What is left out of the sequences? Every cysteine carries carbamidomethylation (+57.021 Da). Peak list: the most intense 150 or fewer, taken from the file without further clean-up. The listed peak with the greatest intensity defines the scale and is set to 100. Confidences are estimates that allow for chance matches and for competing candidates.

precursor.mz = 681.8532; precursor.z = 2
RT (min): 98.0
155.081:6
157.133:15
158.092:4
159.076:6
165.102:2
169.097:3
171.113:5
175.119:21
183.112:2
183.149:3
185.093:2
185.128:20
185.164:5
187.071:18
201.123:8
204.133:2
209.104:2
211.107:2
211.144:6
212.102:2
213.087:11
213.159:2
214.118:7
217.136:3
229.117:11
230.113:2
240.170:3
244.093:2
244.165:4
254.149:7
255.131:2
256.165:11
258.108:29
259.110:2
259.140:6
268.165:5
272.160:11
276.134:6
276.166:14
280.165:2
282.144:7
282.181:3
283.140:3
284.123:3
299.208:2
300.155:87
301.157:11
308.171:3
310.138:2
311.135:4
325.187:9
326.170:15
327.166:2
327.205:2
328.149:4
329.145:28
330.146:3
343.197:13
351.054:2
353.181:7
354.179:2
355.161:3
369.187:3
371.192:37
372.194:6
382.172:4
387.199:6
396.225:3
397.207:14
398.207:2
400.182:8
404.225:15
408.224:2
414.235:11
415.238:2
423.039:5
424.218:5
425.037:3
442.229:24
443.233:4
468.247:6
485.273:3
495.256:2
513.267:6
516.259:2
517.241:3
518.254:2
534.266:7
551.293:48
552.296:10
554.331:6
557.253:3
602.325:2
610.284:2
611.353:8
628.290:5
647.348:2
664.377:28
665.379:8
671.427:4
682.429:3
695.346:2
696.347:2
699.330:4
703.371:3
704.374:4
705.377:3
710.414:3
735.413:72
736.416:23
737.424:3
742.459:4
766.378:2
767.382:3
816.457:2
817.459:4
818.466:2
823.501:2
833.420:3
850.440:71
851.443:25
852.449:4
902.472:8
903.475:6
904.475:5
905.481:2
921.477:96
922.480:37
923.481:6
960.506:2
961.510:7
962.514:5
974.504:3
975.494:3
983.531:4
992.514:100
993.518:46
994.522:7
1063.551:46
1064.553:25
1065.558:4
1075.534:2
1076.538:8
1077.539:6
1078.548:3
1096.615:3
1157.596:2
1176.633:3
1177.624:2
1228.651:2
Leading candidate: ADLAAADAIFQTR [0.99]
Modified residues: none | Mass error: -1.5 ppm | Matched intensity: 78% | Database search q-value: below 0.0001 | Source protein: Bifunctional protein GlmU (glmU, Q5LPQ1) | Position in protein: 229-241 | Observed mass: 1361.692 Da
Fragment assignments: [(175.119, "y1 +R"), (276.166, "y2 +T"), (404.225, "y3 +Q"), (551.293, "y4 +F"), (664.377, "y5 +I"), (735.413, "y6 +A"), (850.440, "y7 +D"), (921.477, "y8 +A"), (992.514, "y9 +A"), (1063.551, "y10 +A"), (1176.633, "y11 +L"), (187.071, "b2 +AD"), (300.155, "b3 +L"), (371.192, "b4 +A"), (442.229, "b5 +A"), (513.267, "b6 +A"), (628.290, "b7 +D"), (699.330, "b8 +A"), (158.092, "y1-NH3"), (259.140, "y2-NH3"), (387.199, "y3-NH3"), (534.266, "y4-NH3"), (647.348, "y5-NH3"), (833.420, "y7-NH3"), (974.504, "y9-H2O"), (975.494, "y9-NH3"), (282.144, "b3-H2O"), (353.181, "b4-H2O"), (424.218, "b5-H2O"), (495.256, "b6-H2O"), (610.284, "b7-H2O"), (159.076, "a2"), (272.160, "a3"), (343.197, "a4"), (414.235, "a5"), (485.273, "a6"), (157.133, "int(LA-CO)"), (185.128, "int(LA)"), (201.123, "int(DL-CO)"), (212.102, "int(QT-H2O)"), (214.118, "int(AAA)"), (229.117, "int(DL)"), (230.113, "int(QT)"), (256.165, "int(LAA)"), (258.108, "int(AAD)"), (276.134, "int(FQ)"), (329.145, "int(AAAD)"), (259.110, "int(AAD) M+1"), (301.157, "b3 M+1"), (330.146, "int(AAAD) M+1"), (372.194, "b4 M+1"), (415.238, "a5 M+1"), (443.233, "b5 M+1"), (552.296, "y4 M+1"), (665.379, "y5 M+1"), (736.416, "y6 M+1"), (737.424, "y6 M+2"), (851.443, "y7 M+1"), (852.449, "y7 M+2"), (922.480, "y8 M+1"), (923.481, "y8 M+2"), (993.518, "y9 M+1"), (994.522, "y9 M+2"), (1064.553, "y10 M+1"), (1065.558, "y10 M+2")]

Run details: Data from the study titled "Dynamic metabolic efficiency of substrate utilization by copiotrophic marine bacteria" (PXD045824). Organisms in this study: Alteromonas macleodii and Ruegeria pomeroyi DSS-3. The sample: strain: DSS-3; material: cells; medium: acetate. Protein cleavage by trypsin. Source instrument: Orbitrap Fusion.